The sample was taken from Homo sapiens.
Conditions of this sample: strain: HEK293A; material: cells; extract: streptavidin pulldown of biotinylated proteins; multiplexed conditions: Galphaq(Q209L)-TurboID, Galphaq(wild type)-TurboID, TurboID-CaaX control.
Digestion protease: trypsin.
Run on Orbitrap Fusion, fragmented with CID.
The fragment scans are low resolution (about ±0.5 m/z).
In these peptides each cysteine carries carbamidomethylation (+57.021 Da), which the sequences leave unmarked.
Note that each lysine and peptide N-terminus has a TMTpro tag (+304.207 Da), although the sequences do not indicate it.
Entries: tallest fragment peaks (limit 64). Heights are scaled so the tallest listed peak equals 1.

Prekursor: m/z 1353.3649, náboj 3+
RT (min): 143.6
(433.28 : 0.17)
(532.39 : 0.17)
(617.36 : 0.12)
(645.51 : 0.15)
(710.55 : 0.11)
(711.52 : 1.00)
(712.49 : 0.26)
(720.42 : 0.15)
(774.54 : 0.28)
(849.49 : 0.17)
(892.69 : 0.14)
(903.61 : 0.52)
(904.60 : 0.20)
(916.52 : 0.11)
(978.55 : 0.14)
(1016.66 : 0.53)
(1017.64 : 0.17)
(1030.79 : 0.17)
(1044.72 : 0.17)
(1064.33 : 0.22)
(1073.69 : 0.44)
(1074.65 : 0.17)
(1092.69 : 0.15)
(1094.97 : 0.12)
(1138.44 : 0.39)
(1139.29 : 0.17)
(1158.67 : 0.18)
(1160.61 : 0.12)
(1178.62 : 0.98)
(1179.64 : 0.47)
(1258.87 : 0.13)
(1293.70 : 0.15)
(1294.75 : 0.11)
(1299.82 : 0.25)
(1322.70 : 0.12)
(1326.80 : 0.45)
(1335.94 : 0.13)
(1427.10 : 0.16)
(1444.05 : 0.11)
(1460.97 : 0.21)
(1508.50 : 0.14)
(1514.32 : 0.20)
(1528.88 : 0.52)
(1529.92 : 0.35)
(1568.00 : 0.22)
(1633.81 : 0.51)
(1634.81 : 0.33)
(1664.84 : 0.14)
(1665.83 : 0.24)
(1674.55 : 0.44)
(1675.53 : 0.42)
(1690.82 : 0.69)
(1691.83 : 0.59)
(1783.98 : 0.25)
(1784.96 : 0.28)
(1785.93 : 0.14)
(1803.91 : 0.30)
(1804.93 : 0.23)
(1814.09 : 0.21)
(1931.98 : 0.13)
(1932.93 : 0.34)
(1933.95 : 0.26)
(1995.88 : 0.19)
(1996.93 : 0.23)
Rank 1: QPQTSVVQNQQQISQQGPIYDEVELDALAEIER
Confidence: good
Modifications: only the fixed ones
Molecular formula: C168[13C]7H282N46[15N]2O62
Precursor mass error: +4.0 ppm
Explained intensity: 18%
Backbone bonds with an ion: 14 of 32
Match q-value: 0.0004
Taxon: Homo sapiens
Precursor neutral mass: 4057.073 Da
Interpreted peaks:
433.28 → b1
617.36 → y5
892.69 → b13(2+)
916.52 → y8
1030.79 → y18(2+)
1044.72 → b7
1064.33 → b16(2+)
1092.69 → b17(2+)
1094.97 → y19(2+)
1138.44 → y20(2+)
1158.67 → y10
1258.87 → y22(2+)
1322.70 → y23(2+)
1444.05 → y25(2+)
1664.84 → y14
1783.98 → b13
1784.96 → b13 M+1
1931.98 → y17